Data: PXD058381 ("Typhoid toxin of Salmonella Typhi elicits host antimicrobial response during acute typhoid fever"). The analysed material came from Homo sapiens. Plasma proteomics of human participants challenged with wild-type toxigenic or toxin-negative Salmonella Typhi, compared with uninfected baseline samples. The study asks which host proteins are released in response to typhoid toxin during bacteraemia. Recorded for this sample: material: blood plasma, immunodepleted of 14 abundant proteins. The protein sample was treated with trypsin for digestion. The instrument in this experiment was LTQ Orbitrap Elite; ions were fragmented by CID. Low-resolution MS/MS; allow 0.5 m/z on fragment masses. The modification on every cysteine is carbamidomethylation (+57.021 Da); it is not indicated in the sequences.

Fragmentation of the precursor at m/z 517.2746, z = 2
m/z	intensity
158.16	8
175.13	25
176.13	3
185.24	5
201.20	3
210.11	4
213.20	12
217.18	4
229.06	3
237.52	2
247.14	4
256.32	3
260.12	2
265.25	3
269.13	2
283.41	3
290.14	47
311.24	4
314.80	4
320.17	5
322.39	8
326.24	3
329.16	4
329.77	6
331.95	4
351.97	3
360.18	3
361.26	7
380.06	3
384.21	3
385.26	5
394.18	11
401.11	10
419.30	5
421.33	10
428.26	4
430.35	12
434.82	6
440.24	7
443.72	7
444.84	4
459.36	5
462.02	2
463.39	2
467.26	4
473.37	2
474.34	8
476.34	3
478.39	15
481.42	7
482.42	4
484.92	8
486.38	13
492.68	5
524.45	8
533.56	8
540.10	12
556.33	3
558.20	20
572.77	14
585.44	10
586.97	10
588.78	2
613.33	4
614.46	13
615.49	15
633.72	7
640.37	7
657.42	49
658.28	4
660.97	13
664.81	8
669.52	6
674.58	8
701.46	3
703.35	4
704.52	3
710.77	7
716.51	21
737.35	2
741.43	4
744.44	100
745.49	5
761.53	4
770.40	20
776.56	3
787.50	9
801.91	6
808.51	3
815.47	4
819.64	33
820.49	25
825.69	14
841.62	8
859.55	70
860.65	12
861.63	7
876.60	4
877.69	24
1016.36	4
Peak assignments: 175.13 y1, 290.14 y2, 419.30 y3, 787.50 y6, 394.18 y6++, 176.13 b1, 247.14 b2, 360.18 b3, 459.36 b4, 615.49 b5, 744.44 b6, 859.55 b7, 158.16 y1-NH3, 401.11 y3-H2O, 229.06 b2-H2O, 745.49 b6 iso1, 860.65 b7 iso1
Shortlist:
- (+27.99)-FALVREDR - low